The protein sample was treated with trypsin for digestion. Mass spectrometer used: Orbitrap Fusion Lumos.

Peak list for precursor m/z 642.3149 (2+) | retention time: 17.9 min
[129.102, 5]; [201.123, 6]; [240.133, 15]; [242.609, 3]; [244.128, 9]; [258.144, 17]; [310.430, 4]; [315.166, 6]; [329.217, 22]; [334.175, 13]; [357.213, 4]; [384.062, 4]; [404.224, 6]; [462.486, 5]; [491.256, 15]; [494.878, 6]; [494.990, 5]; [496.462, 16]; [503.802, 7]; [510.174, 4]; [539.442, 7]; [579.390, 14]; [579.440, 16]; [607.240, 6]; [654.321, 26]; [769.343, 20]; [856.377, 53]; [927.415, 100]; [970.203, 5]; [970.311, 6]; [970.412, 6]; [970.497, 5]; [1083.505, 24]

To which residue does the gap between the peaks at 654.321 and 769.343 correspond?
A difference of 115.022 is observed; it matches aspartate (D), residue mass 115.027.

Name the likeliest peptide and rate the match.
* LSGVASDYSGTAR, firm, 99%

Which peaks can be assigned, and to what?
b2: 201.123
b3-H2O: 240.133
int(SGV): 244.128
b3: 258.144
int(SGVA): 315.166
a4: 329.217
b4: 357.213
y4: 404.224
y5: 491.256
y6: 654.321
y7: 769.343
y8: 856.377
y9: 927.415
y11: 1083.505

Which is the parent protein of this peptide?
Replication factor-a protein (SS50377_14294, V6LNB5), residues 326 to 338.

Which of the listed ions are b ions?
b2, b3 and b4.

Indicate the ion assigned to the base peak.
m/z: 927.415 | Ion: y9 | Description: the last 9 residues (ASDYSGTAR), charge 1+

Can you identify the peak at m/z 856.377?
Assignment for m/z 856.377: y8, i.e. the last 8 residues (SDYSGTAR), charge 1+.